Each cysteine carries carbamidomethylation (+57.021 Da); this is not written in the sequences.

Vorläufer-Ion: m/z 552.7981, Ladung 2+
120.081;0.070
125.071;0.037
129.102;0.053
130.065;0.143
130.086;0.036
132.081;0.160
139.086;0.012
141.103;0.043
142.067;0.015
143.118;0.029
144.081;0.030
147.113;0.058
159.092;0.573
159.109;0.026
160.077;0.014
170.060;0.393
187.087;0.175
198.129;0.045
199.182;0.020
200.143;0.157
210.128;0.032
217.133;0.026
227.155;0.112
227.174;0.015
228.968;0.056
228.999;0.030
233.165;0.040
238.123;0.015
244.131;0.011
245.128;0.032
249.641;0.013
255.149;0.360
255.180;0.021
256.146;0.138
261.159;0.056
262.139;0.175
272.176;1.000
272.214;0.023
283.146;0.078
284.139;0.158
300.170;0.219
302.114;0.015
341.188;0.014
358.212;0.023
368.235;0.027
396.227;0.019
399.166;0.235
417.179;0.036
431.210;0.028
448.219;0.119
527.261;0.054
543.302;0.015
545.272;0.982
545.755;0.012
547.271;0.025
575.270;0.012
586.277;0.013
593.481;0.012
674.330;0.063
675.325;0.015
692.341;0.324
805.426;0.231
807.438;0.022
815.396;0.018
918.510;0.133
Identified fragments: 272.176 [a2]; 545.272 [y4]; 159.092 [imm. W]; 692.341 [y5]; 399.166 [PWD internal]; 805.426 [y6]; 300.170 [b2]; 262.139 [y2]; 284.139 [PW internal]; 256.146 [PW-28 internal]; 918.510 [y7]; 448.219 [y3]; 120.081 [imm. F]; 674.330 [y5-18]; 147.113 [y1]; 261.159 [IF internal]; 527.261 [y4-18]; 129.102 [y1-18]; 233.165 [IF-28 internal]; 130.086 [y1-17]; 245.128 [FP internal]; 431.210 [FPW internal]; 217.133 [FP-28 internal]; 358.212 [IFP internal]; 199.182 [II-28 internal]; 302.114 [WD internal]; 227.174 [II internal]; 244.131 [y2-18]
Possible identities:
1. WIIFPWDK (0.99)
Monoisotopic mass: 1103.5804 Da
Precursor error: +1.1 ppm
Explained intensity: 68%
Neutral mass: 1103.582 Da
Residues the ladder does not order: none

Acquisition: Digestion protease: trypsin. MS2 spectra: HCD, acquired on Orbitrap Exploris 480.